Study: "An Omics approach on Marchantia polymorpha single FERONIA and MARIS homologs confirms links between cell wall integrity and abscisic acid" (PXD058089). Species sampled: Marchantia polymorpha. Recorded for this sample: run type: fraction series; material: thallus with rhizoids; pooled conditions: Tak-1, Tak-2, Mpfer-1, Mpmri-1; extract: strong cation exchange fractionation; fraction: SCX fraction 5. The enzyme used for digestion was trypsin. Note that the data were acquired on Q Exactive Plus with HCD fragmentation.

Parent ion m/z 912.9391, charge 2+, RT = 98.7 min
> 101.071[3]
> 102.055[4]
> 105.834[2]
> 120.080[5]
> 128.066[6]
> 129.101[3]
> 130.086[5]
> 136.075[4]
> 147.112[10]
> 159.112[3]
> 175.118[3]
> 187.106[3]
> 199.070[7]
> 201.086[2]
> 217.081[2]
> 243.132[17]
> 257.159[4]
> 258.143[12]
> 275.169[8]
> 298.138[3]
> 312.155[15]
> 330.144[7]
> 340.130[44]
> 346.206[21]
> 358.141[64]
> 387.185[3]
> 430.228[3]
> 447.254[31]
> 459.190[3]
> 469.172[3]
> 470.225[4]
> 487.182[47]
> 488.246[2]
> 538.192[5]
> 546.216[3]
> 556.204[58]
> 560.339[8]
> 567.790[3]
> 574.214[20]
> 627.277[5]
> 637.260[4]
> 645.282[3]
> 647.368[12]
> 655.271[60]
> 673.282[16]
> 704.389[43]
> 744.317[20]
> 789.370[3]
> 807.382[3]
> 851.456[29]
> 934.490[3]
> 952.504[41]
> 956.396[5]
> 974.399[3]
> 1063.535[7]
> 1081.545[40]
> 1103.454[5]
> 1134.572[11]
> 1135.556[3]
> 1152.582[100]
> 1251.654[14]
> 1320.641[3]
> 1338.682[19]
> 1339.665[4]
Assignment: C(pyrocam)TLESVAETFGSLTAQK
P(correct): 70%
Competing matches: other, probability 30%
Interpreted peaks:
imm Q: 101.07
imm E: 102.06
imm F: 120.08
y1-H2O: 129.10
y1-NH3: 130.09
y1: 147.11
int SV-CO: 159.11
int SV: 187.11
int ES-H2O: 199.07
int AE: 201.09
int ES: 217.08
int LE: 243.13
y2-H2O: 257.16
y2-NH3: 258.14
y2: 275.17
a3: 330.14
b3-H2O: 340.13
y3: 346.21
b3: 358.14
int ESVA: 387.19
y4-NH3: 430.23
y4: 447.25
a4: 459.19
b4-H2O: 469.17
b4: 487.18
a5: 546.22
b5-H2O: 556.20
y5: 560.34
y11-H2O++: 567.79
b5: 574.21
a6: 645.28
y6: 647.37
b6-H2O: 655.27
b6: 673.28
y7: 704.39
b7: 744.32
y8: 851.46
y9-H2O: 934.49
y9: 952.50
b9-H2O: 956.40
b9: 974.40
y10-H2O: 1063.54
y10: 1081.55
b10-H2O: 1103.45
y11-H2O: 1134.57
y11-NH3: 1135.56
y11: 1152.58
y12: 1251.65
y13: 1338.68